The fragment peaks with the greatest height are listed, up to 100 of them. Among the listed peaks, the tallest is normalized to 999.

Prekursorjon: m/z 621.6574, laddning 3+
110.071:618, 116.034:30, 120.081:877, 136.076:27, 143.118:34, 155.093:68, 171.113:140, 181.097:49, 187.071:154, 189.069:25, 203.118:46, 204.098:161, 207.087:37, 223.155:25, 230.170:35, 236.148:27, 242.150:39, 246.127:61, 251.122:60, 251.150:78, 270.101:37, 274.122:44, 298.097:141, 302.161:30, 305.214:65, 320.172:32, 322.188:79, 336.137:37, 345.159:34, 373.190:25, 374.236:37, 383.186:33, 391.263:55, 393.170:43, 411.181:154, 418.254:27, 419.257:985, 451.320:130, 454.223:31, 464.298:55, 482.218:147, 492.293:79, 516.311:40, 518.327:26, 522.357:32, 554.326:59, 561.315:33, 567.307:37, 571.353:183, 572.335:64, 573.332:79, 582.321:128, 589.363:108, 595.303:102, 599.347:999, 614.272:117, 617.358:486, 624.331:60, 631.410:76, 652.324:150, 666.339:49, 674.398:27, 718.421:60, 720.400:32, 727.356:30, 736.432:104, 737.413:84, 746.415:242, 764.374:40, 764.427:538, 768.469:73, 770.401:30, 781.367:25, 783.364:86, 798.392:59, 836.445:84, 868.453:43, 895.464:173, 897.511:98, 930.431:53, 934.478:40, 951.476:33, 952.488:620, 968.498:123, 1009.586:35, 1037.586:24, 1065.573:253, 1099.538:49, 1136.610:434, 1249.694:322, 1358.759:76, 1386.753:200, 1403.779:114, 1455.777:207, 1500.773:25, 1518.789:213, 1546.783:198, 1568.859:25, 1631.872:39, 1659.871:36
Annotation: b3-H2O = 599.35; b1 = 419.26; imm(F) = 120.08; b6 = 952.49; imm(H) = 110.07; b4 = 764.43; b3 = 617.36; b8 = 1136.61; b9 = 1249.69; b7 = 1065.57; b4-H2O = 746.42; a11 = 1518.79; b10 = 1386.75; b11 = 1546.78; b5 = 895.46; y2 = 204.10; y2-NH3 = 187.07; internal LHC[Carbamidomethyl] = 411.18; internal ALHC[Carbamidomethyl] = 482.22; internal HC[Carbamidomethyl] = 298.10; internal GL = 171.11; y9 = 968.50; y5 = 614.27; a3 = 589.36; a4 = 736.43; internal ALH = 322.19; internal LH = 251.15; a10 = 1358.76; intact tag = 305.21; internal C[Carbamidomethyl]I-CO = 246.13; y7 = 798.39; a1 = 391.26; y10 = 1099.54; internal C[Carbamidomethyl]I = 274.12; b2 = 516.31; b6-H2O = 934.48; internal GLA = 242.15; a12 = 1631.87; internal HC[Carbamidomethyl]-CO = 270.10; internal FMG = 336.14; b12 = 1659.87; internal C[Carbamidomethyl]IA = 345.16; internal GL-CO = 143.12; y9-NH3 = 951.48; y6 = 727.36; y1-NH3 = 116.03; internal MGLA = 373.19; internal MG = 189.07; internal LH-CO = 223.16; y7-NH3 = 781.37
Sequences that fit:
- [TMTpro]-NPTFMGLALHC[Carbamidomethyl]IAN - 99%
PTMs: a TMTpro tag on the N-terminus and carbamidomethylation on C11; Elemental formula: C76[13C]7H132N20[15N]2O22S2; Intensity explained: 76%; Bond coverage: 12 of 13; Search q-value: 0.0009; Protein's organism: Rattus norvegicus; Neutral mass: 1861.950 Da; Termini: one end was not made by the enzyme; Residues whose order the peaks leave open: A13-N14

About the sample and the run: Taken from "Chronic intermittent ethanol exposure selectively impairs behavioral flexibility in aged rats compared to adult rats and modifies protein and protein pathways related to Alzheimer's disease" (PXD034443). Material from Rattus norvegicus was analysed. The sample: material: hippocampus; time: young adult (8 weeks old at start); tmt mix: ethanol gavage and water gavage rats; fraction: 15. The digest was prepared with trypsin. The data come from Q Exactive HF.